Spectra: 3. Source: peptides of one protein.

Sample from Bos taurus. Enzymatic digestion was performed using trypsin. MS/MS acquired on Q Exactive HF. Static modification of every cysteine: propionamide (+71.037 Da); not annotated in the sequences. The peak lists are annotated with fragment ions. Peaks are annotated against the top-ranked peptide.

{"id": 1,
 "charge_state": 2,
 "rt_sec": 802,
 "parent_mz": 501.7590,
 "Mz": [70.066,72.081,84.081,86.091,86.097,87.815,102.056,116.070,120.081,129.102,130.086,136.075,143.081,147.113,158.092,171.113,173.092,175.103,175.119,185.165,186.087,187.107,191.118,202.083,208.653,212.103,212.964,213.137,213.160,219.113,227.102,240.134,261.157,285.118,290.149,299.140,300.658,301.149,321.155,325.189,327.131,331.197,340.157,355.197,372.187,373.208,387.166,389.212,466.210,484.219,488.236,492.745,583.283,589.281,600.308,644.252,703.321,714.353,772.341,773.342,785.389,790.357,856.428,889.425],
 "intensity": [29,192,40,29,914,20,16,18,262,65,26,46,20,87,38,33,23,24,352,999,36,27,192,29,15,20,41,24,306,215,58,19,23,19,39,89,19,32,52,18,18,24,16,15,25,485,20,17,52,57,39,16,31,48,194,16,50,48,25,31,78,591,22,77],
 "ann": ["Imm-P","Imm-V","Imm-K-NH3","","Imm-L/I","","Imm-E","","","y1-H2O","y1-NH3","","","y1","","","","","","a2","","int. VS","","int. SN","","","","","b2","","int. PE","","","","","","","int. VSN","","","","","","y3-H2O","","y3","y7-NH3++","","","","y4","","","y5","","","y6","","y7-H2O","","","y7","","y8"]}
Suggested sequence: IVSNTDPEK (0.99)
Apparently also in the isolation window: FAANPNQNK (2+), giving 219.113 -> b2; 261.157 -> y2; 290.149 -> b3; 389.212 -> y3; 600.308 -> y5; 714.353 -> y6; 785.389 -> y7; 856.428 -> y8

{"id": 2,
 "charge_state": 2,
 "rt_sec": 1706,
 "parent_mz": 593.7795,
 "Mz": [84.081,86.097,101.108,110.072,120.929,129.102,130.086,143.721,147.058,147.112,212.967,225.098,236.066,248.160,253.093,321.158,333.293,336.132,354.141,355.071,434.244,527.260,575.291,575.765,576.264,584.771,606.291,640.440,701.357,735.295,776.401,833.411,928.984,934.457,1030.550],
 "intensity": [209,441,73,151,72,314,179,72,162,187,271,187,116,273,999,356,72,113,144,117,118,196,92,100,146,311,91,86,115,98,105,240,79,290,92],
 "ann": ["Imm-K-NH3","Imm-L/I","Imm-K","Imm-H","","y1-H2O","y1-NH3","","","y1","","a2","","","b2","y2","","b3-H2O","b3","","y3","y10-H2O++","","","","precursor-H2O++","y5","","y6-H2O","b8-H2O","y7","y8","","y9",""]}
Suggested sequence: DHTGGIGDICK (0.99)

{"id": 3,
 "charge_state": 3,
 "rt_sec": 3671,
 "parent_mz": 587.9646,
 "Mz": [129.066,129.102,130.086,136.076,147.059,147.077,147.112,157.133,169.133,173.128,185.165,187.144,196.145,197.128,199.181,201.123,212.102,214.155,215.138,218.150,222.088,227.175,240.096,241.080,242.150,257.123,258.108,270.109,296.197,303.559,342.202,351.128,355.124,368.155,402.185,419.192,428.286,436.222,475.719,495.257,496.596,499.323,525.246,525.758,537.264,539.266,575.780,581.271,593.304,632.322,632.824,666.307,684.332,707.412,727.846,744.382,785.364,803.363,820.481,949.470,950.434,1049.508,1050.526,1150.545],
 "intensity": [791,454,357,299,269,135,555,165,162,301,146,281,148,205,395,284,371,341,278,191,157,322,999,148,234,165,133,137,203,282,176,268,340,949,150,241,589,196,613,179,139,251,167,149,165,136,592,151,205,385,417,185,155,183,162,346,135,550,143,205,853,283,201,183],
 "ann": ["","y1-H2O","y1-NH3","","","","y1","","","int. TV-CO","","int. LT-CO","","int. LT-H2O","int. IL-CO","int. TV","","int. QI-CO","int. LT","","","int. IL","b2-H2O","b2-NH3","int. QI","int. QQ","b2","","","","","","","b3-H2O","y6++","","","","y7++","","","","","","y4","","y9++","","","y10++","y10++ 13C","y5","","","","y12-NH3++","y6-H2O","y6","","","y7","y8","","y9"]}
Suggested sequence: EQQILTVFHENFEK (0.99)

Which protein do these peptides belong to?
Endoribonuclease LACTB2 (LACTB2, Q1LZ83).

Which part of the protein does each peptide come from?
DHTGGIGDICK (81-91), EQQILTVFHENFEK (221-234), IVSNTDPEK (274-282).

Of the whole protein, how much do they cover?
They cover 12% of the protein, 34 of its 288 residues.